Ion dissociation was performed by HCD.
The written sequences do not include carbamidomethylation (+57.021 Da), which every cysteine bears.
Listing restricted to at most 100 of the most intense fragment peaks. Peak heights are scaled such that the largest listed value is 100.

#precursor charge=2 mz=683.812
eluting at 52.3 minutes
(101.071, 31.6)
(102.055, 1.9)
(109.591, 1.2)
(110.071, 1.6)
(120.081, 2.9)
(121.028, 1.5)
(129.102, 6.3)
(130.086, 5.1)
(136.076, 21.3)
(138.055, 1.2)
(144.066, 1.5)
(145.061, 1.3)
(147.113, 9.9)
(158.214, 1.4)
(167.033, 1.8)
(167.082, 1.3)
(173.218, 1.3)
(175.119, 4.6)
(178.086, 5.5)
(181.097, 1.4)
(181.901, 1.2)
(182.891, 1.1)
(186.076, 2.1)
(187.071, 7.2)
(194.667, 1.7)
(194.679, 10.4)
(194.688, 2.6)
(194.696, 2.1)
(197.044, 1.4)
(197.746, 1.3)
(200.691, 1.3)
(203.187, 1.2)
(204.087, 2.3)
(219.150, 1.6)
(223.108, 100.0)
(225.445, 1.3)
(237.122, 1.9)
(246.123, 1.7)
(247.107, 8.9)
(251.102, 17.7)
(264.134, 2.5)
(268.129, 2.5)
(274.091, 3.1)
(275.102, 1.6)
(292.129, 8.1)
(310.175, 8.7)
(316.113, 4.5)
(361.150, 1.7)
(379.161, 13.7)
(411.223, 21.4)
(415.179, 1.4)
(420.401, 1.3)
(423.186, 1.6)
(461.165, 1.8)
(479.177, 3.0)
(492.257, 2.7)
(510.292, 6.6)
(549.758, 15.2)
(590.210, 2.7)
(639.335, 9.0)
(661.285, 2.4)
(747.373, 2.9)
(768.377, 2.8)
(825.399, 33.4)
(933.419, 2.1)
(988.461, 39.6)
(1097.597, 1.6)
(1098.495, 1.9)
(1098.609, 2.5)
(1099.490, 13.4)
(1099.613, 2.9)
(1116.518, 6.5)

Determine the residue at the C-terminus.
K, lysine.

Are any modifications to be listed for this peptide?
None.

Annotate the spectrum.
147.113 = y1 +K, 310.175 = y2 +Y, 411.223 = y3 +T, 510.292 = y4 +V, 639.335 = y5 +E, 768.377 = y6 +E, 825.399 = y7 +G, 988.461 = y8 +Y, 1116.518 = y9 +Q, 251.102 = b2 +SY, 379.161 = b3 +Q, 129.102 = y1-H2O, 130.086 = y1-NH3, 1099.490 = y9-NH3, 549.758 = y9-H2O(2+), 361.150 = b3-H2O, 223.108 = a2, 187.071 = GE internal, 264.134 = YQ-CO internal, 292.129 = YQ internal, 316.113 = GEE internal, 415.179 = GEEV internal, 479.177 = YGEE internal, 101.071 = immonium Q, 102.055 = immonium E, 136.076 = immonium Y

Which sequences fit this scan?
SYQYGEEVTYK - 0.99

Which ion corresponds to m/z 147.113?
At m/z 147.113 the ion is y1, which denotes the last residue (K), charge 1+.

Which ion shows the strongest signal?
The ion at m/z 223.108 is a2, corresponding to the first 2 residues (SY), charge 1+, minus CO.

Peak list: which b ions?
b2 and b3.

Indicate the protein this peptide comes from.
Complement factor H (CFH, P08603), residues 948 to 958.